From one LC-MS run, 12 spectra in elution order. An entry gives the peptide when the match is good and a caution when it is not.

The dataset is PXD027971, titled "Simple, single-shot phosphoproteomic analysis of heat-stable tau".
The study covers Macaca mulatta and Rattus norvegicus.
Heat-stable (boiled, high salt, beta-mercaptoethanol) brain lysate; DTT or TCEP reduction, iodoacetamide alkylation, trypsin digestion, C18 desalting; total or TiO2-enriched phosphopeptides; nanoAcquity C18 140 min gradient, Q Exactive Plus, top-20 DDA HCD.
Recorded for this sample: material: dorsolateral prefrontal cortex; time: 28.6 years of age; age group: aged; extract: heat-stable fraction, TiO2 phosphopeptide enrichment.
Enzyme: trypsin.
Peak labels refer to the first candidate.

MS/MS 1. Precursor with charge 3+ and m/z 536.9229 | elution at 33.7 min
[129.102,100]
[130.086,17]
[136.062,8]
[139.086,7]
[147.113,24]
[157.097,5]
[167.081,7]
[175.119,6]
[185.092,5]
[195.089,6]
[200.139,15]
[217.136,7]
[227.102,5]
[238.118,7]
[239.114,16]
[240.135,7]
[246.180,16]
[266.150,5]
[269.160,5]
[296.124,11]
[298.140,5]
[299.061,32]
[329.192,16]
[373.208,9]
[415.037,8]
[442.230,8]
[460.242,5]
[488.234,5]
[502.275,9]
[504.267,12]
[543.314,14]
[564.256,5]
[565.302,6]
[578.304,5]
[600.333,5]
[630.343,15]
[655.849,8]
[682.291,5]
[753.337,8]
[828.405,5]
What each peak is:
y1-H2O: 129.102
y1-NH3: 130.086
y1: 147.113
b2-H3PO4: 167.081
y2: 246.180
b3-H3PO4: 296.124
int(PAE): 298.140
prec-H3PO4(3+): 504.267
y5: 543.314
y6: 630.343
b12(2+): 682.291
b7-H3PO4: 753.337
Possible identities:
1. S(+79.97)PEKEEAKSPAEVK 98%
PTMs: phosphorylation on S1 | Chemical formula: C65H110N17O28P | Calculated mass: 1607.7444 Da

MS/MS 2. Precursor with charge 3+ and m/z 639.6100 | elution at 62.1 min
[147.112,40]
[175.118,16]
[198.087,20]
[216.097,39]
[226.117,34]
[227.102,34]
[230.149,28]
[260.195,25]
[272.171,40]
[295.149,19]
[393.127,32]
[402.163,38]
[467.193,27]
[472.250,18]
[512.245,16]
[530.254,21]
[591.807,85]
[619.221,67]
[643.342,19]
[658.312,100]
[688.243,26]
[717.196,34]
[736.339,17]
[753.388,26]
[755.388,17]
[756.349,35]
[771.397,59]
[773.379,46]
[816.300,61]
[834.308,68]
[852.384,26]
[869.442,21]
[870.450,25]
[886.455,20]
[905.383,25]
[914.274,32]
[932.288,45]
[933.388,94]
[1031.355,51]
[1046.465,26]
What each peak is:
int(SQ-H2O): 198.087
int(SQ): 216.097
y2-H2O: 226.117
y2-NH3: 227.102
int(TK): 230.149
b3-H3PO4: 393.127
int(GENT): 402.163
b8-H3PO4(2+): 467.193
int(NTKQ): 472.250
y11-H2O(2+): 591.807
b5-H3PO4: 619.221
b5: 717.196
y7-NH3: 756.349
y7: 773.379
b7-H3PO4: 834.308
b15-H3PO4(2+): 852.384
y8-NH3: 869.442
y8: 886.455
b7-H2O: 914.274
b7: 932.288
b8-H3PO4: 933.388
b8: 1031.355
b9-H3PO4: 1046.465
Possible identities:
1. S(+79.97)RS(+79.97)PESQVIGENTKQP 90%
PTMs: phosphorylation on S1 and phosphorylation on S3 | Chemical formula: C72H123N23O34P2 | Calculated mass: 1915.8078 Da | Protein match: Zinc finger Ran-binding domain-containing protein 2 (A0A1D5Q8F9)

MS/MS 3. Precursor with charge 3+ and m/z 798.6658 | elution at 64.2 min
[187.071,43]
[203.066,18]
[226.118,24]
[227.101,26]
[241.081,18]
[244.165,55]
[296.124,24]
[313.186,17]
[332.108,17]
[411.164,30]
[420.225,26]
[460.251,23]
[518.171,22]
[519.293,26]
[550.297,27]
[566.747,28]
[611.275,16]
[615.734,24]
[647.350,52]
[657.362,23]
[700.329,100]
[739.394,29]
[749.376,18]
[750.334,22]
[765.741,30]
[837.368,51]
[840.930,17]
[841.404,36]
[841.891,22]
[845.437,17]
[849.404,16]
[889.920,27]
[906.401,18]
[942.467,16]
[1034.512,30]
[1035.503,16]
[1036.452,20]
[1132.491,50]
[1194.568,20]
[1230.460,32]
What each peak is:
b2: 187.071
int(SD): 203.066
int(PQ): 226.118
int(EP): 227.101
y2: 244.165
y3-H3PO4: 313.186
int(ESD): 332.108
y3: 411.164
int(PPPQ): 420.225
b5: 518.171
int(PPPQV): 519.293
int(PPQVQ): 550.297
y10-H3PO4(2+): 566.747
y5: 611.275
y10(2+): 615.734
int(PPPQVQ): 647.350
y7-H3PO4: 739.394
y7: 837.368
y16-H3PO4(2+): 889.920
y8-H3PO4: 906.401
b10: 1036.452
y10-H3PO4: 1132.491
y10: 1230.460
Possible identities:
1. GESDEPPPQVQPES(+79.97)PETVS(+79.97)PK 99%
PTMs: phosphorylation on S14 and phosphorylation on S19 | Chemical formula: C95H150N24O44P2 | Calculated mass: 2392.9713 Da | Protein match: Rab11 family-interacting protein 5 (RAB11FIP5, F7AFF0)

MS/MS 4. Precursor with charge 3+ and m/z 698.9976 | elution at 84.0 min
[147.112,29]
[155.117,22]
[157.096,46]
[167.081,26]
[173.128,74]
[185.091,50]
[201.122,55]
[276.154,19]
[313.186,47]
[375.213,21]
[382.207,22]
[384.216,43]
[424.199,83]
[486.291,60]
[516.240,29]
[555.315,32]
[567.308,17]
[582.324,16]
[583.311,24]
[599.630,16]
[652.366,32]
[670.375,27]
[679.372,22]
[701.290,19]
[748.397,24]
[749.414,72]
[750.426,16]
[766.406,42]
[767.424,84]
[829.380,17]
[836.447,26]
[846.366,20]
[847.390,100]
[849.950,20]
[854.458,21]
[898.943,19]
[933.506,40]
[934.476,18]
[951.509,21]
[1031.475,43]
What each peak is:
y1: 147.112
int(SP-CO): 157.096
int(SP-H2O): 167.081
a2: 173.128
int(SP): 185.091
b2: 201.122
y2: 276.154
int(PSK): 313.186
y7-H3PO4(2+): 375.213
y7(2+): 424.199
y4: 486.291
y9(2+): 516.240
y5-H3PO4: 555.315
y11-H3PO4(2+): 567.308
b6-H3PO4: 582.324
y6-H3PO4: 652.366
b7-H3PO4: 679.372
int(PPS(+79.97)PLE): 701.290
y7-H3PO4: 749.414
b8-H3PO4: 766.406
y7-H2O: 829.380
y8-H3PO4: 836.447
b8-H2O: 846.366
y7: 847.390
y17-H3PO4(2+): 898.943
y9-H3PO4: 933.506
y9: 1031.475
Possible identities:
1. LSPSKS(+79.97)PSLSPSPPS(+79.97)PLEK 65%
2. LSPS(+79.97)KSPSLSPSPPS(+79.97)PLEK 15%
3. LSPSKSPSLS(+79.97)PSPPS(+79.97)PLEK 10%

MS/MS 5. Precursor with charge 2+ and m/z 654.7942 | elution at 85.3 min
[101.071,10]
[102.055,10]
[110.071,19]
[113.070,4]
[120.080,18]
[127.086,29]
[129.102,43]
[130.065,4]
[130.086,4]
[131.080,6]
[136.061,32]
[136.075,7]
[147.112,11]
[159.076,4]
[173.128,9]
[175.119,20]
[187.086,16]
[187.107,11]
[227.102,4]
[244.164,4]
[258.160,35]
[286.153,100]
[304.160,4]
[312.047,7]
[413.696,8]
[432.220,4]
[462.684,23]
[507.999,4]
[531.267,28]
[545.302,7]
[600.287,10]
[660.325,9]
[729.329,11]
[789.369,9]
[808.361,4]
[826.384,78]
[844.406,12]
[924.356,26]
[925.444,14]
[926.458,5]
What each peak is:
imm(E): 102.055
y1: 175.119
int(PE): 227.102
a2: 258.160
b2: 286.153
y7-H3PO4(2+): 413.696
y7(2+): 462.684
y4: 531.267
y5-H3PO4: 600.287
y6-H3PO4: 729.329
y7-H3PO4: 826.384
y7: 924.356
y8-H3PO4: 925.444
Possible identities:
1. VWVPES(+79.97)PVC(+57.02)R 99%
PTMs: phosphorylation on S6 and carbamidomethylation on C9 | Chemical formula: C55H86N15O18PS | Calculated mass: 1307.5734 Da

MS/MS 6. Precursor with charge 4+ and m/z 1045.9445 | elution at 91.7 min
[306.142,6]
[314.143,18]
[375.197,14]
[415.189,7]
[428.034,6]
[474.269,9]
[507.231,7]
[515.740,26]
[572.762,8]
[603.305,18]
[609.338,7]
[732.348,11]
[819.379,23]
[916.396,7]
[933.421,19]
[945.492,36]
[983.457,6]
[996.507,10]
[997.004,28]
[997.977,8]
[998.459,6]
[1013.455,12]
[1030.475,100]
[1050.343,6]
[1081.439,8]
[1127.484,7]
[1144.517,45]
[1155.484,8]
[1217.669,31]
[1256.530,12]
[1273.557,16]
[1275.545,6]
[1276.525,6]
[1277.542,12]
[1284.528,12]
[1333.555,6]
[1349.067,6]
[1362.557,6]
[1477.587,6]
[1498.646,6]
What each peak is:
b3: 314.143
y3: 375.197
b4: 415.189
y4: 474.269
y9-NH3(2+): 507.231
y9(2+): 515.740
y10(2+): 572.762
y5: 603.305
y6: 732.348
y7: 819.379
y8-NH3: 916.396
y8: 933.421
y9-NH3: 1013.455
y9: 1030.475
y10-NH3: 1127.484
y10: 1144.517
y11-NH3: 1256.530
y11: 1273.557
b25-H3PO4(2+): 1349.067
b13: 1362.557
b14: 1477.587
y13-NH3: 1498.646
Possible identities:
1. NQATSATSEKDNDDDQS(+79.97)DKGTYTIELENPNSEEVEAR 35%
2. NQATSATSEKDNDDDQSDKGT(+79.97)YTIELENPNSEEVEAR 20%
3. NQATSATSEKDNDDDQSDKGTYT(+79.97)IELENPNSEEVEAR 15%
4. NQATSATS(+79.97)EKDNDDDQSDKGTYTIELENPNSEEVEAR 5%
5. anything else 25%

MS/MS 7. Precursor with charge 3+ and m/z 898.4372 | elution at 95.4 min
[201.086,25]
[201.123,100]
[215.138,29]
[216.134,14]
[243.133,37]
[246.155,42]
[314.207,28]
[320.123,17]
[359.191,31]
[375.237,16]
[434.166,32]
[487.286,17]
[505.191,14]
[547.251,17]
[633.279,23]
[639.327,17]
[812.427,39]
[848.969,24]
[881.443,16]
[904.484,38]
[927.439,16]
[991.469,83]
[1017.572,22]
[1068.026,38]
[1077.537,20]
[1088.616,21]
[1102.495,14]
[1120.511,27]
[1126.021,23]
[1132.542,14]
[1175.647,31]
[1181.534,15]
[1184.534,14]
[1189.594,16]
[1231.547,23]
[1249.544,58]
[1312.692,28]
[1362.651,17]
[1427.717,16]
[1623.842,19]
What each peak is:
b2: 201.123
b3: 314.207
y3: 375.237
y15(2+): 812.427
y8: 904.484
y9: 1017.572
y10: 1088.616
y22(2+): 1126.021
y11: 1175.647
y23-H2O(2+): 1181.534
y12: 1312.692
y13: 1427.717
y15: 1623.842
Possible identities:
1. TVLEGGTASSS(+79.97)PVDHSALSNQSLTVR 40%
2. TVLEGGTAS(+79.97)SSPVDHSALSNQSLTVR 25%
3. TVLEGGT(+79.97)ASSSPVDHSALSNQSLTVR 15%
4. TVLEGGTASS(+79.97)SPVDHSALSNQSLTVR 10%
Likely co-fragmented peptide: DGFNIEEPYEDKPDK/2 at m/z 898.41, with b3 320.123, y3 359.191, b4 434.166, y4 487.286, b5 547.251, y8 991.469, y9 1120.511

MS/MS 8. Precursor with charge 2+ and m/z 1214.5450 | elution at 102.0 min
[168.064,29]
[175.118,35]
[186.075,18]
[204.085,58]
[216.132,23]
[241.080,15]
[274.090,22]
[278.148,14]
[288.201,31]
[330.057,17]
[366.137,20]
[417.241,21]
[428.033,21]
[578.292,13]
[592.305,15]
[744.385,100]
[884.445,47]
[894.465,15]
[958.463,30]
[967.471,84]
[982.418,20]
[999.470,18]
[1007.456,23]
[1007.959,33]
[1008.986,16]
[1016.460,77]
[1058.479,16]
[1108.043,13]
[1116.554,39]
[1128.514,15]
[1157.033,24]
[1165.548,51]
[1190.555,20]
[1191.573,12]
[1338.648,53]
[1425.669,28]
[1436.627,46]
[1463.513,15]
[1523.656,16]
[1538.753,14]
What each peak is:
y1: 175.118
b2: 216.132
y2: 288.201
y3: 417.241
y6: 744.385
y8-H3PO4: 884.445
b9-H3PO4: 894.465
y18-H3PO4(2+): 967.471
y8: 982.418
y9-H3PO4: 999.470
y18-H2O(2+): 1007.456
y18-H2O(2+) 13C: 1007.959
y18(2+): 1016.460
y10-H3PO4: 1128.514
prec-H3PO4(2+): 1165.548
y12-H3PO4: 1338.648
y13-H3PO4: 1425.669
y12: 1436.627
y13: 1523.656
y14-H3PO4: 1538.753
Possible identities:
1. SKT(+79.97)PPSNLSPIEDAS(+79.97)PTEELR 75%
2. S(+79.97)KTPPSNLSPIEDAS(+79.97)PTEELR 15%

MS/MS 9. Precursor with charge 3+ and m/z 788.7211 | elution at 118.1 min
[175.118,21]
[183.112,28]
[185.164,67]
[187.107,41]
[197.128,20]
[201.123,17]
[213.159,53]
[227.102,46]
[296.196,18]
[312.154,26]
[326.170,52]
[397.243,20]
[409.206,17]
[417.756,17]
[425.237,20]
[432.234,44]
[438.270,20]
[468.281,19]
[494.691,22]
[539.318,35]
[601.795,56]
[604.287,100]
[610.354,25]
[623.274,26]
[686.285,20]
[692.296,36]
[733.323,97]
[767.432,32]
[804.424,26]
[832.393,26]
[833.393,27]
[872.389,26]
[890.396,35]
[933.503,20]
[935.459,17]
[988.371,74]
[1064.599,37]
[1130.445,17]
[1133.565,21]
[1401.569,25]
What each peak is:
b2-H2O: 183.112
y2: 187.107
b2: 201.123
int(PVV): 296.196
b3-H2O: 312.154
int(EPV): 326.170
int(PSLV): 397.243
b4-H2O: 409.206
int(EPVV): 425.237
int(PVVAA): 438.270
int(PSLVA): 468.281
y9(2+): 494.691
int(PSLVAA): 539.318
y13-H3PO4(2+): 601.795
y6: 623.274
y7-H3PO4: 692.296
b8: 767.432
y9-H3PO4: 890.396
b10-H2O: 933.503
y9: 988.371
b11: 1064.599
y11: 1130.445
Possible identities:
1. LSEPVVAAPSLVAAAPTS(+79.97)PDHSPA 85%
2. anything else 15%
PTMs: phosphorylation on S18 | Chemical formula: C101H163N26O37P | Calculated mass: 2363.1410 Da | Protein match: CACN subunit beta associated regulatory protein (CBARP, A0A1D5QX20)

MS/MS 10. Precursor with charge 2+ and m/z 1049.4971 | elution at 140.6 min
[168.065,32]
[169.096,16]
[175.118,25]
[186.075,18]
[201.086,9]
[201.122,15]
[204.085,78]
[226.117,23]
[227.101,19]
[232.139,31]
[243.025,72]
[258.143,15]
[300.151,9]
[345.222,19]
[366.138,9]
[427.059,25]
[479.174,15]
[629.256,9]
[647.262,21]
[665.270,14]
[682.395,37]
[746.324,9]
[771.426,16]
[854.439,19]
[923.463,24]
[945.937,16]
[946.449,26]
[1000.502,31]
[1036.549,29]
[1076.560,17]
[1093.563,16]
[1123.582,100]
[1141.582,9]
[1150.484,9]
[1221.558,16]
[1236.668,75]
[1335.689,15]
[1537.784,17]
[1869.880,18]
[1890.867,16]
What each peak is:
b2-H2O: 169.096
y1: 175.118
int(IS): 201.122
y2: 232.139
y3: 345.222
int(SFED): 479.174
b6-H2O: 647.262
b6: 665.270
y6: 682.395
b7-H2O: 746.324
y8: 854.439
y9-H3PO4: 923.463
b9-H2O: 946.449
prec-H3PO4(2+): 1000.502
y10-H3PO4: 1036.549
y11-H3PO4: 1123.582
y11: 1221.558
y12-H3PO4: 1236.668
y15-H3PO4: 1537.784
Possible identities:
1. VSFEDSVISLS(+79.97)GDHSIIGR 99%
PTMs: phosphorylation on S11 | Chemical formula: C87H141N24O34P | Calculated mass: 2096.9780 Da

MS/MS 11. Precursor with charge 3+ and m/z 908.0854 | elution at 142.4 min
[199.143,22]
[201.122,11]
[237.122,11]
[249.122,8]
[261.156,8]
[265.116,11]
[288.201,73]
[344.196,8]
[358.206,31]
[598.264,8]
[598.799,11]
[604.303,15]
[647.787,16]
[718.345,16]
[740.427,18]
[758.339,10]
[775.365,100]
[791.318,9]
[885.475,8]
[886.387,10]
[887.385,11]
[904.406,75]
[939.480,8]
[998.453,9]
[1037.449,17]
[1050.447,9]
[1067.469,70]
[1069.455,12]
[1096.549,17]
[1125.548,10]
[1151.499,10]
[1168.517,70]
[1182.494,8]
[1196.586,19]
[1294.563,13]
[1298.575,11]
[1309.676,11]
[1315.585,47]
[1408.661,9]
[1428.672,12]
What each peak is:
b2: 199.143
int(VT): 201.122
int(TY-CO): 237.122
int(FT): 249.122
int(LF): 261.156
int(TY): 265.116
y2: 288.201
b11-H3PO4(2+): 598.799
y5: 604.303
b11(2+): 647.787
y6: 718.345
y7-NH3: 758.339
y7: 775.365
y8-NH3: 887.385
y8: 904.406
b9-H3PO4: 939.480
b9: 1037.449
y9-NH3: 1050.447
y9: 1067.469
b10-H3PO4: 1125.548
y10-NH3: 1151.499
y10: 1168.517
b11-H3PO4: 1196.586
b11: 1294.563
b12-H3PO4: 1309.676
y11: 1315.585
y12: 1428.672
Possible identities:
1. VVTEKS(+79.97)PTDWALFTYEGNSNDIR 85%
2. VVT(+79.97)EKSPTDWALFTYEGNSNDIR 10%
3. VVTEKSPT(+79.97)DWALFTYEGNSNDIR 5%
PTMs: phosphorylation on S6 | Chemical formula: C117H177N30O43P | Calculated mass: 2721.2323 Da

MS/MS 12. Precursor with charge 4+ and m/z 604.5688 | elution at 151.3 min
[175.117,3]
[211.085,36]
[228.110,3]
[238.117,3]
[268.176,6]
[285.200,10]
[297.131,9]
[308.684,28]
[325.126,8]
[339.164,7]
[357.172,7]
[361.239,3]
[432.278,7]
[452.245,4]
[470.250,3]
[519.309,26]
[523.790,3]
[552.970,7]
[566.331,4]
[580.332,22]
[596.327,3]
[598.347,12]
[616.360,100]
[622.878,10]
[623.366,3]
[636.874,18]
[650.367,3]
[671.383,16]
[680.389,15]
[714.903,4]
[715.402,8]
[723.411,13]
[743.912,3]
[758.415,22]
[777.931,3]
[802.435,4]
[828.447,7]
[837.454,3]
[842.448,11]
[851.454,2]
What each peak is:
b2-NH3: 268.176
b2: 285.200
y6(2+): 308.684
int(PSAT): 357.172
y3: 361.239
y4: 432.278
y5: 519.309
b9(2+): 523.790
b10(2+): 580.332
y6-H2O: 598.347
y6: 616.360
b11(2+): 636.874
b12-H2O(2+): 671.383
b12(2+): 680.389
b13-H3PO4(2+): 714.903
b14-H3PO4(2+): 758.415
y7: 802.435
b15-H3PO4(2+): 851.454
Possible identities:
1. KRPPQRPEGLLSS(+79.97)SWPSATLK 45%
2. KRPPQRPEGLLS(+79.97)SSWPSATLK 35%
3. KRPPQRPEGLLSSS(+79.97)WPSATLK 15%
Protein match: Proline-rich protein 18 (PRR18, H9FTA3)